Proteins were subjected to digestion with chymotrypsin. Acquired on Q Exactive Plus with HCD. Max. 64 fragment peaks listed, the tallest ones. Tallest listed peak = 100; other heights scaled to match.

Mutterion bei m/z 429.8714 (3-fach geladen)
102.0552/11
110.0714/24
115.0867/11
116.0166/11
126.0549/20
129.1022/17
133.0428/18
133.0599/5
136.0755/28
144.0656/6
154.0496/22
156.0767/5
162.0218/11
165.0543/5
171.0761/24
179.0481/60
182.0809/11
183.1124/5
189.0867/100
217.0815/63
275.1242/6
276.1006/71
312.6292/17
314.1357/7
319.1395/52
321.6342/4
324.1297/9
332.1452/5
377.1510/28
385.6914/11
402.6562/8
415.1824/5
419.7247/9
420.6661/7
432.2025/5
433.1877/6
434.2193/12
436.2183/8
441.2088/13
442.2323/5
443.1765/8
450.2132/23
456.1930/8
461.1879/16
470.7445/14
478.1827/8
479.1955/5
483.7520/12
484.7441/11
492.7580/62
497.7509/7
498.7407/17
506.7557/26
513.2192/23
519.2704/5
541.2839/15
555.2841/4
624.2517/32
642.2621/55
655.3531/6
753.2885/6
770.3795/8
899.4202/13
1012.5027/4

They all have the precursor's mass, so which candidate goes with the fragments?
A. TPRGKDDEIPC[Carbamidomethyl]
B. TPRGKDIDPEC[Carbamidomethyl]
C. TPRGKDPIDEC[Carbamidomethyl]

Pick A, TPRGKDDEIPC[Carbamidomethyl]. The counts of b and y ions that match are 10 for A, 4 for B and 3 for C.

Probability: 99%
Ion assignments:
102.06: imm(E)
133.04: imm(C(cam))
179.05: y1
276.10: y2
385.69: b7 2+
441.21: b8-H2O 2+
450.21: b8 2+
497.75: b9-H2O 2+
506.76: b9 2+
555.28: b10 2+
655.35: b6
770.38: b7
899.42: b8
1012.50: b9